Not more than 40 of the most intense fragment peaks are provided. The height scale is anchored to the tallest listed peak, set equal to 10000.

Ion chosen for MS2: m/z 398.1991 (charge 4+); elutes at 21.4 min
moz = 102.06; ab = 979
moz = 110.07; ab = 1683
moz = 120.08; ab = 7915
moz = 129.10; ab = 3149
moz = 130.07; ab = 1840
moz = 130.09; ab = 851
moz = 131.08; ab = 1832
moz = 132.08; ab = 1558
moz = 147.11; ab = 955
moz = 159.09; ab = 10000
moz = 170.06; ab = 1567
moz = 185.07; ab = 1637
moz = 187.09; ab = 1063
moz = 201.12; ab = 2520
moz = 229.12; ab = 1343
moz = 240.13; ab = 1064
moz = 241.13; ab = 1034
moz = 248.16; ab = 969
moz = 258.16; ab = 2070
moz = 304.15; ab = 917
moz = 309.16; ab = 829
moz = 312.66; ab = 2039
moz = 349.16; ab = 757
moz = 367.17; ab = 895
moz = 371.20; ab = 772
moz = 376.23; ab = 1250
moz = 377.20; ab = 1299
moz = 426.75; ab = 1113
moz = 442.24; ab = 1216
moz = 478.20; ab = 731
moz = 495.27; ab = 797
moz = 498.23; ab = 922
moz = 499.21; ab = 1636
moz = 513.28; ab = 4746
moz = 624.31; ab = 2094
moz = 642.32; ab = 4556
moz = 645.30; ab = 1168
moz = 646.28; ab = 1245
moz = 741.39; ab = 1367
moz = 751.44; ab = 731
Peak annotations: 147.11 y1 +K, 248.16 y2 +T, 442.24 y4 +GH, 513.28 y5 +A, 642.32 y6 +E, 741.39 y7 +V, 371.20 y7²⁺, 129.10 y1-H2O, 130.09 y1-NH3, 495.27 y5-H2O, 624.31 y6-H2O, 312.66 y6-H2O²⁺, 240.13 b2-NH3, 120.08 b2-H2O²⁺, 498.23 b5-H2O, 499.21 b5-NH3, 645.30 b6-H2O, 646.28 b6-NH3, 201.12 int VE-CO, 229.12 int VE, 367.17 int AGHT, 102.06 immonium E, 110.07 immonium H, 159.09 immonium W
Putative peptide: QKGSDFWVEAGHTK
How sure: 0.90
Formula: C71H104N20O22
Theoretical neutral mass: 1588.7634 Da
Precursor mass error: +2.4 ppm
Matched intensity: 73%
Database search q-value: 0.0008
Protein match: Titin (TTN, Q8WZ42)
Position in protein: 29513-29526
Species: Homo sapiens
Precursor neutral mass: 1588.767 Da
Residues the ladder does not order: Q1-W7, G11-H12

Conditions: Source species: Homo sapiens. The peptides come from proteins digested with trypsin. Spectra were recorded on Q Exactive using HCD fragmentation.